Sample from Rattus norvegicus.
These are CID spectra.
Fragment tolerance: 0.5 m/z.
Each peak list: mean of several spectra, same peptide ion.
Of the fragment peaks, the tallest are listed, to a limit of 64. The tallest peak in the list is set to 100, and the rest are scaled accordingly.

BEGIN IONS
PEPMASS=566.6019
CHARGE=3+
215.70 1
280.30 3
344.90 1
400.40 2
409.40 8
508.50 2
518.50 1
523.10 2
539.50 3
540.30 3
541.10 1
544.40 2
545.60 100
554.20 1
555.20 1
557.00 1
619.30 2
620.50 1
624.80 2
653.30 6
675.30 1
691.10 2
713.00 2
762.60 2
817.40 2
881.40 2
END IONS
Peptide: RVSFEM[+15.9949]DEEERVR, probability 90%
Modified residues: oxidation on M6; Elemental formula: C69H112N22O26S; Calculated monoisotopic mass: 1696.7839 Da; Intensity explained: 11%; Protein match: MICOS complex subunit Mic25 (Chchd6, D4A7N1); Location: 11-23; Organism: Rattus norvegicus; Order not shown by the fragments: R1-E5, M6-D7, E10-R13
Fragment assignments:
280.30,y4^2+
400.40,y6-H2O^2+
409.40,y6^2+
540.30,y8^2+